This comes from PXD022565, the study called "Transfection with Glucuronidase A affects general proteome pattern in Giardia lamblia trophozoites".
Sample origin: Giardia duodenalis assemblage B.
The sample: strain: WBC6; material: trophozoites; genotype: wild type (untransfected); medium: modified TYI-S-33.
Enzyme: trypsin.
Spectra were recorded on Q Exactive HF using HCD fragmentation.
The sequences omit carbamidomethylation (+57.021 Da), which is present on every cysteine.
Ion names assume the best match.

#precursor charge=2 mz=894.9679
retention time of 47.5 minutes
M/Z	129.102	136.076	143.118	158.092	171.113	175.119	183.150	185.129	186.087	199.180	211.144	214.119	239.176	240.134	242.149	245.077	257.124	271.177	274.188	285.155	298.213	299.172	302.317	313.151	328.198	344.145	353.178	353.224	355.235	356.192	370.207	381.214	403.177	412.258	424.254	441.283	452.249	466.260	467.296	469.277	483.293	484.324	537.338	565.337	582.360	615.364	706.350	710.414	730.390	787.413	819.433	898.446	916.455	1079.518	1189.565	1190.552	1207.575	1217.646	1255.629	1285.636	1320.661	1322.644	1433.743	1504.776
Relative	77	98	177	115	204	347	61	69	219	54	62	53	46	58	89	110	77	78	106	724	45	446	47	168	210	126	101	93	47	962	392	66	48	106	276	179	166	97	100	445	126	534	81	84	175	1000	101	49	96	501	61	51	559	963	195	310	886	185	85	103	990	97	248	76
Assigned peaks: 175.12 [y(1)] | 274.19 [y(2)] | 484.32 [y(4)] | 615.36 [y(5)] | 730.39 [y(6)] | 787.41 [y(7)] | 916.46 [y(8)] | 1079.52 [y(9)] | 1207.58 [y(10)] | 1320.66 [y(11)] | 1433.74 [y(12)] | 1504.78 [y(13)] | 171.11 [b(2)] | 285.16 [b(3)] | 356.19 [b(4)] | 469.28 [b(5)] | 582.36 [b(6)] | 710.41 [b(7)] | 158.09 [y(1)-NH3] | 467.30 [y(4)-NH3] | 898.45 [y(8)-H2O] | 1189.57 [y(10)-H2O] | 1190.55 [y(10)-NH3] | 452.25 [b(5)-NH3] | 565.34 [b(6)-NH3] | 143.12 [a(2)] | 328.20 [a(4)] | 441.28 [a(5)] | 183.15 [internal PI-CO] | 185.13 [internal AL] | 186.09 [internal NA] | 211.14 [internal PI] | 214.12 [internal VN] | 242.15 [internal LQ] | 298.21 [internal ALL] | 299.17 [internal NAL] | 355.24 [internal LLQ] | 412.26 [internal NALL] | 136.08 [Y immonium]
Peptide: AVNALLQYEGDMPIVR (confidence 99%)
Mods: none | Share of listed intensity explained: 81% | Bond coverage: 13 of 15 | Precursor neutral mass: 1787.921 Da | Order not fixed by the main ion series: A1-V2, P13-I14